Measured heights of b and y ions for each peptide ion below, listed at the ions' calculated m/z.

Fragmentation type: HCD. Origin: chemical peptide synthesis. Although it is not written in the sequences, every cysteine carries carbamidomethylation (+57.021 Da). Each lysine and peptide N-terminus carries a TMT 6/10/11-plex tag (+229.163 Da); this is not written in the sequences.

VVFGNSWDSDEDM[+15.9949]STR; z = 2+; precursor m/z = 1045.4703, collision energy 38
[175.119,250] y1
[276.167,140] y2
[329.239,1000] b1
[363.199,140] y3
[428.307,650] b2
[510.234,90] y4
[575.375,250] b3
[625.261,20] y5
[632.397,120] b4
[746.440,160] b5
[754.304,40] y6
[833.472,150] b6
[956.363,40] y8
[1019.551,40] b7
[1134.578,130] b8
[1336.637,50] b10
[1580.707,20] b12

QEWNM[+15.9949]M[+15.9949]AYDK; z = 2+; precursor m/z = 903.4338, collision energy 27
[358.229,227] b1
[376.276,1000] y1
[487.271,364] b2
[491.303,136] y2
[654.366,91] y3
[673.351,136] b3
[725.403,91] y4
[787.394,136] b4
[872.439,227] y5
[934.429,45] b5
[1133.517,45] y7
[1430.592,91] b9
[1448.639,45] y9

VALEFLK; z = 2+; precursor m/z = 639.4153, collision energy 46
[329.239,950] b1
[376.276,660] y1
[400.276,1000] b2
[489.360,280] y2
[513.360,490] b3
[636.428,240] y3
[642.402,710] b4
[765.471,120] y4
[789.471,180] b5
[878.555,60] y5
[902.555,30] b6
[949.592,80] y6

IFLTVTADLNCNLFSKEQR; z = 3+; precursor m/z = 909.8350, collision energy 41
[175.119,280] y1
[303.178,380] y2
[343.254,1000] b1
[395.243,10] y4 2+
[432.220,70] y3
[438.759,20] y5 2+
[490.323,970] b2
[512.293,30] y6 2+
[568.835,30] y7 2+
[603.407,630] b3
[625.856,20] y8 2+
[704.454,770] b4
[705.872,20] y9 2+
[762.893,20] y10 2+
[789.478,60] y4
[803.523,290] b5
[819.435,50] y11 2+
[876.510,140] y5
[904.570,130] b6
[975.608,30] b7
[1023.578,150] y6
[1090.635,290] b8
[1136.662,80] y7
[1203.719,30] b9
[1250.705,80] y8
[1317.762,20] b10
[1410.736,60] y9
[1524.779,70] y10
[1637.863,70] y11
[1752.890,30] y12
[1924.975,30] y14

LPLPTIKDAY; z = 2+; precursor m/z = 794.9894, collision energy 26
[343.254,633] b1
[518.797,67] y7 2+
[553.391,100] b3
[611.420,67] b7 2+
[623.866,100] y9 2+
[668.934,367] b8 2+
[704.452,100] b9 2+
[725.403,33] y4
[1036.588,267] y7
[1246.724,1000] y9

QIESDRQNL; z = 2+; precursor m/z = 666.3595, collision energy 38
[358.229,1000] b1
[471.313,515] b2
[479.761,636] b6 2+
[530.305,924] y4
[543.791,167] b7 2+
[600.355,773] b3
[600.812,333] b8 2+
[687.387,333] b4
[732.363,394] y6
[802.414,788] b5
[861.406,379] y7
[974.490,591] y8

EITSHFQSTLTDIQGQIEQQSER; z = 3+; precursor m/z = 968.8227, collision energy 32
[175.119,140] y1
[304.162,20] y2
[359.213,50] b1
[391.194,90] y3
[399.221,380] b5 2+
[472.756,320] b6 2+
[519.252,90] y4
[536.785,870] b7 2+
[573.345,60] b3
[580.301,270] b8 2+
[630.825,220] b9 2+
[647.311,190] y5
[660.377,260] b4
[687.367,130] b10 2+
[737.891,100] b11 2+
[776.353,260] y6
[795.404,1000] b12 2+
[797.435,380] b5
[851.946,200] b13 2+
[889.437,240] y7
[915.975,160] b14 2+
[944.504,280] b6
[1008.515,110] b16 2+
[1017.496,110] y8
[1065.057,40] b17 2+
[1072.562,90] b7
[1074.517,710] y9
[1159.594,40] b8
[1202.576,460] y10
[1315.660,250] y11
[1373.726,90] b10
[1430.687,210] y12
[1531.735,320] y13
[1644.819,100] y14
[1745.866,50] y15
[1832.898,50] y16

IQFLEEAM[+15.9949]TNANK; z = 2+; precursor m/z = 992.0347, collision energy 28
[343.254,1000] b1
[376.276,570] y1
[471.313,720] b2
[490.319,370] y2
[561.356,310] y3
[618.381,530] b3
[675.399,390] y4
[731.465,590] b4
[776.446,400] y5
[820.911,50] y12 2+
[860.508,670] b5
[923.482,200] y6
[989.551,650] b6
[994.519,280] y7
[1060.588,390] b7
[1123.562,230] y8
[1207.623,120] b8
[1252.604,240] y9
[1308.671,70] b9
[1365.688,90] y10
[1512.757,80] y11
[1640.815,80] y12